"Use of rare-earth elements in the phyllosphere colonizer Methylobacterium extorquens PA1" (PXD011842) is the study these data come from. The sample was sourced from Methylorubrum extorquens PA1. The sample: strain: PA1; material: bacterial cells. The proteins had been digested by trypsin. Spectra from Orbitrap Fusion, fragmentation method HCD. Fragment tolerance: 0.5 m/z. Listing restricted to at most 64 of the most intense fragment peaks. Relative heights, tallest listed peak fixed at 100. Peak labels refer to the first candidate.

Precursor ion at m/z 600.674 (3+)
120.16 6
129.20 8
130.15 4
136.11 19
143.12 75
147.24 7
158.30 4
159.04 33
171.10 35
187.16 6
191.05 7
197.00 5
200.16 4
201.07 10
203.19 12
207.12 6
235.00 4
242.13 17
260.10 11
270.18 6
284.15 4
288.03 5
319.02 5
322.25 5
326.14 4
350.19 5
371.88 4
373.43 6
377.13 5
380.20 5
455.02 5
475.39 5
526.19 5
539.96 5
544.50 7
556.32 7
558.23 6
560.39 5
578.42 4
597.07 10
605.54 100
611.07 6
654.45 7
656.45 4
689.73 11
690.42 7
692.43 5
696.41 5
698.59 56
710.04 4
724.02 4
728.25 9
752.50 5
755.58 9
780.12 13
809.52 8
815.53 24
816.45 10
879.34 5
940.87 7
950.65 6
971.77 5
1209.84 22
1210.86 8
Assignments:
129.20	y(1)-H2O
136.11	immonium Y
143.12	a(2)
147.24	y(1)
159.04	immonium W
171.10	b(2)
203.19	b(4)^2+
242.13	b(3)
260.10	y(2)
605.54	y(12)^2+
654.45	y(6)
689.73	y(13)-H2O^2+ or y(13)-NH3^2+
698.59	y(13)^2+
755.58	y(7)
780.12	y(14)^2+
815.53	y(15)^2+
1209.84	y(12)
1210.86	y(12) iso1
Candidates:
* GLAYWPGDGKTPALILK (confidence 99%)
PTMs: none
Calculated monoisotopic mass: 1798.9982 Da
Explained intensity: 64%
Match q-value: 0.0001
Measured neutral mass: 1799.000 Da
Order not shown by the fragments: G1-L2, P6-K10, P12-I15